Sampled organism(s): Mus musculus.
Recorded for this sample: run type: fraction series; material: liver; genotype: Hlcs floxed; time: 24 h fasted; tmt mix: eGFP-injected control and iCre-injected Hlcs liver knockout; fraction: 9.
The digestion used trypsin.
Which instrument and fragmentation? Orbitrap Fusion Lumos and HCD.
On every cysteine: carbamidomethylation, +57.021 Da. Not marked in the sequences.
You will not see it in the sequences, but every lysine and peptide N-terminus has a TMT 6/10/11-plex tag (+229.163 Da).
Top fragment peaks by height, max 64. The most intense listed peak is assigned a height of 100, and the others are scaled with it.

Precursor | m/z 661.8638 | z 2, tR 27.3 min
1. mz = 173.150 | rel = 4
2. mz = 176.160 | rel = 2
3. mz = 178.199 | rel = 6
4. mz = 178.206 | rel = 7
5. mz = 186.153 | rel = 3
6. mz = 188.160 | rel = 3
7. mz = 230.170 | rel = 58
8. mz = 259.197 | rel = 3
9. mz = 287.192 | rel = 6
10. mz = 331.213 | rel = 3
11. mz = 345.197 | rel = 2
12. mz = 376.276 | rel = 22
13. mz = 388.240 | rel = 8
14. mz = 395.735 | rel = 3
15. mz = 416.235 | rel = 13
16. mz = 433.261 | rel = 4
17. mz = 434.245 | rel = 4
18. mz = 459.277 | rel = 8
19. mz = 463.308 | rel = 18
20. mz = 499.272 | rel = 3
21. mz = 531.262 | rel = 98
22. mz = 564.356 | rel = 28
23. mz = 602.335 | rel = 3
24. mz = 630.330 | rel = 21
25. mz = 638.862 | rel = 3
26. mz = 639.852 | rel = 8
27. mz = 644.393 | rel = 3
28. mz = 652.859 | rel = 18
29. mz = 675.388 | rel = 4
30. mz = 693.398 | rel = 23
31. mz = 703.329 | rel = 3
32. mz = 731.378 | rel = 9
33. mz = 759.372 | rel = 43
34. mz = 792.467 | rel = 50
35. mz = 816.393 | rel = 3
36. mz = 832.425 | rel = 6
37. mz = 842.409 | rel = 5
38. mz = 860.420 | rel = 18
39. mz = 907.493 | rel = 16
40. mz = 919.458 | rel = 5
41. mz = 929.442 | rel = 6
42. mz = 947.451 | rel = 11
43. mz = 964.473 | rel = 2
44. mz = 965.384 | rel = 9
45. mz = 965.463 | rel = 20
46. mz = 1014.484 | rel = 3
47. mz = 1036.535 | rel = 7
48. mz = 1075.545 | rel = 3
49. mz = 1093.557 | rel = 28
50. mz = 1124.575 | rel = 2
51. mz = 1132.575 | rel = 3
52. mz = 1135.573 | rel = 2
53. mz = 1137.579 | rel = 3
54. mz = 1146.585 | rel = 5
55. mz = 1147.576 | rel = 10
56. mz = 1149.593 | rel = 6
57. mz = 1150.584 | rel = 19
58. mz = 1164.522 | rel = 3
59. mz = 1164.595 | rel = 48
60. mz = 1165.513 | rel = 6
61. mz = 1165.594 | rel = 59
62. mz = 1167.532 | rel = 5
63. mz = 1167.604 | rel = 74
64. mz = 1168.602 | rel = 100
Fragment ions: y1 +K 376.276, y2 +S 463.308, y3 +T 564.356, y4 +E 693.398, y5 +V 792.467, y6 +D 907.493, y7 +E 1036.535, b1 +G 287.192, b2 +E 416.235, b3 +D 531.262, b4 +V 630.330, b5 +E 759.372, b6 +T 860.420, b7 +S 947.451, y4-H2O 675.388, b6-H2O 842.409, b7-H2O 929.442, a1 259.197, a2 388.240, a4 602.335, a5 731.378, a6 832.425, a7 919.458, p-H2O++ 652.859, tag ion 230.170
Candidate peptides:
  GEDVETSK - very high
Modified residues: only the fixed ones
Formula: C50[13C]8H97N11[15N]2O21
Precursor mass error: -0.0 ppm
Matched intensity: 51%
Backbone bonds with an ion: 7 of 7
Protein match: Endothelial differentiation-related factor 1 (Edf1, Q9JMG1)
Protein positions: 35-42
Species: Mus musculus
Precursor neutral mass: 1321.713 Da
Stretches of unproven order: none